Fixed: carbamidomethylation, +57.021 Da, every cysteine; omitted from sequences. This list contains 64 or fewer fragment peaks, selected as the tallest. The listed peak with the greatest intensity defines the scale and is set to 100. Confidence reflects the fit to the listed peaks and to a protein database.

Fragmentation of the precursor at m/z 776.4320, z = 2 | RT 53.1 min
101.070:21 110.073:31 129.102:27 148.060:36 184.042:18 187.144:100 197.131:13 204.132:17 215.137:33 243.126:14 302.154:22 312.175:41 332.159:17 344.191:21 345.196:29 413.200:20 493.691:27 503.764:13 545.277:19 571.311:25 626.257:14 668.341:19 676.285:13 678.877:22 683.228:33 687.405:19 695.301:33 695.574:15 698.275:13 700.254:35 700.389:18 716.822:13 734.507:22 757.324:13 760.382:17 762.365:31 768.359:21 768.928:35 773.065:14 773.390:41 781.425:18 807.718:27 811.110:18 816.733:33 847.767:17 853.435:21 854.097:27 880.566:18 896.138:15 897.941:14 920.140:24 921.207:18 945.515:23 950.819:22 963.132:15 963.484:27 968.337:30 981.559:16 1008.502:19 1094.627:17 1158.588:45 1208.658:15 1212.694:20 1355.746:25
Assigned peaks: 110.073 [H immonium], 197.131 [b2], 312.175 [y2], 344.191 [b3], 571.311 [b6], 668.341 [y5], 781.425 [y6], 981.559 [y8], 1094.627 [y9], 1208.658 [y11], 1355.746 [y12]
Proposed sequence: PVFGGILSLINEHR
Confidence: 0.65
Observed mass: 1550.849 Da

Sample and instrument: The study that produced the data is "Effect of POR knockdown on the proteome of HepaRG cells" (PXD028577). Taxon: Homo sapiens. The protease used was trypsin. Data were collected on 6550 iFunnel Q-TOF LC/MS.